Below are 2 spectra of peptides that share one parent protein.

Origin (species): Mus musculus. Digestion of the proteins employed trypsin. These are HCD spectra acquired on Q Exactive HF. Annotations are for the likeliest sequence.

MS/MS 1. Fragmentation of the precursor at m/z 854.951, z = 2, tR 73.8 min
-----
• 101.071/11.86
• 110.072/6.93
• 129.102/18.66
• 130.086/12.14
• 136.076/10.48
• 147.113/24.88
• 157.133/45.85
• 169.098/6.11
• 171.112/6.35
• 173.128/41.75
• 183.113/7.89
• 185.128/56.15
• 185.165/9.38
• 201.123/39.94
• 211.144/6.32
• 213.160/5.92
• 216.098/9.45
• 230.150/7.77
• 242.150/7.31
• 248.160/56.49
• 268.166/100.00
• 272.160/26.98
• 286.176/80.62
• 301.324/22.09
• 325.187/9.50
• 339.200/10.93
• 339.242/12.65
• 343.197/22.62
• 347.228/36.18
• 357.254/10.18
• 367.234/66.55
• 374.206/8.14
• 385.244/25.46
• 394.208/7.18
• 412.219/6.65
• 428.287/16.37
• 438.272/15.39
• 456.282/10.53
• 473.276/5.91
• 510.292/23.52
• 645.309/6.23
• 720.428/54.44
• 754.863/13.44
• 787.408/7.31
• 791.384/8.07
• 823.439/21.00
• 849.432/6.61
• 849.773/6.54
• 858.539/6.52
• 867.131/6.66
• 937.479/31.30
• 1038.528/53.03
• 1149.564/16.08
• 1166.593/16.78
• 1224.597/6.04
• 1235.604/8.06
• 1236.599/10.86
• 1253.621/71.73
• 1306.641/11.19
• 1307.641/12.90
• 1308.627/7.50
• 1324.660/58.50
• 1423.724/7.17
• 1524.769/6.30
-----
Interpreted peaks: 147.113 y1 +K, 248.160 y2 +T, 347.228 y3 +V, 510.292 y4 +Y, 720.428 y6 +PL, 823.439 y7 +C, 937.479 y8 +N, 1038.528 y9 +T, 1166.593 y10 +Q, 1253.621 y11 +S, 1324.660 y12 +A, 1423.724 y13 +V, 1524.769 y14 +T, 185.128 b2 +AI, 286.176 b3 +T, 385.244 b4 +V, 456.282 b5 +A, 129.102 y1-H2O, 130.086 y1-NH3, 230.150 y2-H2O, 1149.564 y10-NH3, 1235.604 y11-H2O, 1236.599 y11-NH3, 1306.641 y12-H2O, 1307.641 y12-NH3, 268.166 b3-H2O, 367.234 b4-H2O, 438.272 b5-H2O, 157.133 a2, 428.287 a5, 171.112 int(VA), 173.128 int(TV-CO), 183.113 int(TV-H2O), 201.123 int(TV), 211.144 int(PL), 216.098 int(SQ), 272.160 int(TVA), 374.206 int(PLY), 473.276 int(PLYV), 101.071 imm Q, 136.076 imm Y
Peptide call: AITVASQTNCPLYVTK 99%

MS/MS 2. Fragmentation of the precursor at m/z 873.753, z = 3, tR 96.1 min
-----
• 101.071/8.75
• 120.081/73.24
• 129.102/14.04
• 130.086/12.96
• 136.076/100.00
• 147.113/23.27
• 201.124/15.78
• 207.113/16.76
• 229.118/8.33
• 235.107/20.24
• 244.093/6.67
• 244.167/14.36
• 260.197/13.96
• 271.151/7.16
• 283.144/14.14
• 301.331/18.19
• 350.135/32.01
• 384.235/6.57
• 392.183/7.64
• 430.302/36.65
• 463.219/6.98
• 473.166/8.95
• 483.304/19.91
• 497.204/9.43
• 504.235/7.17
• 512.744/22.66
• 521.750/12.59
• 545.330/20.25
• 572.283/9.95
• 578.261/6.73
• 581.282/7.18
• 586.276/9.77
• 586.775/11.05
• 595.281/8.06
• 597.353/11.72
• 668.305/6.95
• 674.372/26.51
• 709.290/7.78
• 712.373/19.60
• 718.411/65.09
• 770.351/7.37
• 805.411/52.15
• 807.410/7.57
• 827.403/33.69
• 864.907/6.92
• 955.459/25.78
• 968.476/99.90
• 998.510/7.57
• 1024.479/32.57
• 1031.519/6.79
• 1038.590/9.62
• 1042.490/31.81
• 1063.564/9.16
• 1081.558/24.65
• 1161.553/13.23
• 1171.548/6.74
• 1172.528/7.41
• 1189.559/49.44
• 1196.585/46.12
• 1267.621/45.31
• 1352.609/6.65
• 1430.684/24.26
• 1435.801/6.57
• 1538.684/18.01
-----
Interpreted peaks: 147.113 y1 +K, 260.197 y2 +I, 430.302 y4 +GL, 545.330 y5 +D, 674.372 y6 +E, 805.411 y7 +M, 968.476 y8 +Y, 1081.558 y9 +I, 1196.585 y10 +D, 1267.621 y11 +A, 1430.684 y12 +Y, 271.151 b3 +GGR, 384.235 b4 +I, 483.304 b5 +V, 712.373 b7 +ND, 827.403 b8 +D, 955.459 b9 +Q, 1042.490 b10 +S, 521.750 b10²⁺, 1189.559 b11 +F, 595.281 b11²⁺, 1538.684 b14 +YAD, 129.102 y1-H2O, 130.086 y1-NH3, 1024.479 b10-H2O, 512.744 b10-H2O²⁺, 1171.548 b11-H2O, 1172.528 b11-NH3, 586.276 b11-H2O²⁺, 586.775 b11-NH3²⁺, 668.305 b12-NH3²⁺, 201.124 int(DI-CO), 207.113 int(SF-CO), 229.118 int(DI), 235.107 int(SF), 244.093 int(DQ), 350.135 int(YAD), 392.183 int(DIY), 463.219 int(YADI), 497.204 int(FYAD), 101.071 imm Q, 120.081 imm F, 136.076 imm Y
Peptide call: GGRIVNDDQSFYADIYMEDGLIK 99%

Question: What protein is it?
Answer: Dihydropyrimidinase-related protein 3 (Dpysl3, Q62188).

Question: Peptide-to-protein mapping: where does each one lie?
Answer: GGRIVNDDQSFYADIYMEDGLIK (21-43), AITVASQTNCPLYVTK (239-254).

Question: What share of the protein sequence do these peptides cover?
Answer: They cover 7% of the protein, 39 of its 570 residues.